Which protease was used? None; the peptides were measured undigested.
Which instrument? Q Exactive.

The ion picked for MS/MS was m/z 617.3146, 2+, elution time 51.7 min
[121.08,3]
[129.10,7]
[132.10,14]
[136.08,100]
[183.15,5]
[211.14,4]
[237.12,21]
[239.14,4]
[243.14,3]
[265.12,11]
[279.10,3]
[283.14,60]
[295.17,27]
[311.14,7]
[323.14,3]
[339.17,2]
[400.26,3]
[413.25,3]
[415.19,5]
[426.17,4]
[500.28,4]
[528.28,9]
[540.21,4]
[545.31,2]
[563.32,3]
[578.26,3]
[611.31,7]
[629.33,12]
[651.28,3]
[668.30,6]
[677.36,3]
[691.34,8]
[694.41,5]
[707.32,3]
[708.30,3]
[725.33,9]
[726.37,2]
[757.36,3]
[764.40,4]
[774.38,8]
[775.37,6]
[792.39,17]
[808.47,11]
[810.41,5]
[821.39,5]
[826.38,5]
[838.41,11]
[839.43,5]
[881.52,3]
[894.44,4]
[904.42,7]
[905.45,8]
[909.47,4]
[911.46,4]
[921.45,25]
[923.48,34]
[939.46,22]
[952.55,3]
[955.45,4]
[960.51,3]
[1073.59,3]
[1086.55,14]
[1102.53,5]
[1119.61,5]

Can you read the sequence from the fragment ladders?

The precursor at m/z 617.3146, charge 2+, has a neutral mass of 1232.615 Da.

Stepping through the y ions from the C-terminus, beginning from water plus a proton (19.018):
y1 132.10: +113.08 = L/I
y2 295.17: +163.07 = Y
y ion 694.41: +399.24 = a gap, left open
y ion 923.48: +229.07 = possibly D + N (order not shown)
y ion 1086.55: +163.07 = Y
From the end of the y ladder to the whole peptide (MH+): 147.07 = F

For the b series, read from the N-terminus and start from a proton (1.007):
b2 311.14: +310.13 = possibly F + Y (order not shown)
b3 426.17: +115.03 = D
b4 540.21: +114.04 = N
b5 668.30: +128.09 = K
b6 725.33: +57.03 = G
b7 838.41: +113.08 = L/I
b8 939.46: +101.05 = T
b9 1102.53: +163.07 = Y
The gap from the last b ion to the whole peptide (MH+, less water) is 113.08, which corresponds to L/I

The matched peptide is FYDNKGITYL, calculated mass 1232.608 Da. Telling L from I takes more than these masses.

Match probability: 99%
Peak identities: y1 132.10 | immonium Y 136.08 | int TY-CO 237.12 | int NK 243.14 | int TY 265.12 | int YD 279.10 | a2 283.14 | y2 295.17 | b2 311.14 | int KGIT 400.26 | int NKGI 413.25 | int DNKG 415.19 | b3 426.17 | b4 540.21 | b5-NH3 651.28 | b5 668.30 | y6 694.41 | b6-H2O 707.32 | b6-NH3 708.30 | b6 725.33 | a7 810.41 | b7-NH3 821.39 | b7 838.41 | a8 911.46 | b8-H2O 921.45 | y8 923.48 | b8 939.46 | y9 1086.55 | b9 1102.53